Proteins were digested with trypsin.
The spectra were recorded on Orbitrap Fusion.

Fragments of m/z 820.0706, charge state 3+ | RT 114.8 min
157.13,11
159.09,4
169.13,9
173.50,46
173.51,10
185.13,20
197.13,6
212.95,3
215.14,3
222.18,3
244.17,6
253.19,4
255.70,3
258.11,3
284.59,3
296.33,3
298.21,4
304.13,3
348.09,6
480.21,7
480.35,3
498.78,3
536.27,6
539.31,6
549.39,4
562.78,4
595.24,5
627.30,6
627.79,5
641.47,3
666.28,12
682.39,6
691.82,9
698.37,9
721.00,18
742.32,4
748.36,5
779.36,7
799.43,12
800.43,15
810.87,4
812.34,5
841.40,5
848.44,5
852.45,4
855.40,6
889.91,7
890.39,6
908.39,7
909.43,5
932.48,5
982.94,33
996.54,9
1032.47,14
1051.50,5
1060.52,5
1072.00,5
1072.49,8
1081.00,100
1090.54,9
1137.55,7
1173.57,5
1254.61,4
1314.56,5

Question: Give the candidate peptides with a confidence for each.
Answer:
- LALPVWRPPDFEEELADC[+58.0055]TAK - very strong

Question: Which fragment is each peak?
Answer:
- a2, 157.13
- imm. W, 159.09
- internal-PV-CO, 169.13
- b2, 185.13
- internal-PV, 197.13
- b3, 298.21
- internal-ADC[+58.0055], 348.09
- y4, 480.21
- internal-PVWR, 539.31
- y5, 595.24
- y6, 666.28
- y18 3+, 721.00
- y7, 779.36
- y15 2+, 889.91
- y8-H2O, 890.39
- y8, 908.39
- b16 2+, 932.48
- y16 2+, 982.94
- y17 2+, 1032.47
- y18-H2O 2+, 1072.00
- y18-NH3 2+, 1072.49
- y18 2+, 1081.00
- y19 2+, 1137.55